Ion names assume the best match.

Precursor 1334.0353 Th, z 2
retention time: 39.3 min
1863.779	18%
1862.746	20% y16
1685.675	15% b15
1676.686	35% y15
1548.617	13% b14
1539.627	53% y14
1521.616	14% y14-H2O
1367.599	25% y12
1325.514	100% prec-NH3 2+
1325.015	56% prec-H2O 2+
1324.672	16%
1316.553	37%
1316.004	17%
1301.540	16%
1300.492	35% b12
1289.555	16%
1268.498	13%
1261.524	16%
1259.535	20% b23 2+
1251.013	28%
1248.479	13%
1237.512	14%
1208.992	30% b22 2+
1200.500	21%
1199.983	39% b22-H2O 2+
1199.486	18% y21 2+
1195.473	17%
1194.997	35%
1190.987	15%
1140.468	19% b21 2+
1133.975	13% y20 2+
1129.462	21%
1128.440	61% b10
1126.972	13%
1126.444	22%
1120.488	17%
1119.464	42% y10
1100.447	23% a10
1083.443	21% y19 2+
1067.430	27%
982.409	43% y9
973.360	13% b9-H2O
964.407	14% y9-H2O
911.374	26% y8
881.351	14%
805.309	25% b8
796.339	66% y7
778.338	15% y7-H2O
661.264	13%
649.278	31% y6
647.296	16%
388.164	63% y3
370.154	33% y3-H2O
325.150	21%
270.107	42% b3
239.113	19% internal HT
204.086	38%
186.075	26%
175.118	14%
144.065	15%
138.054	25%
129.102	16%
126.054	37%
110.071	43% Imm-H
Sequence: GPDMTSTDWHGDTFHADFGGFHTM
How sure: 99%
Close rivals: none close
Modifications: none
Elemental formula: C117H155N31O38S2
Bond coverage: 15 of 23
Source protein: Uncharacterized protein LOC103514327 (LOC103514327, A0A1S3DB91)
Protein positions: 565-588
Species: Diaphorina citri
Precursor neutral mass: 2666.056 Da

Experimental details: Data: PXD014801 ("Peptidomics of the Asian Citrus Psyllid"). Species sampled: Diaphorina citri. The peptides were analyzed without enzymatic digestion. Acquisition instrument: Orbitrap Fusion Lumos.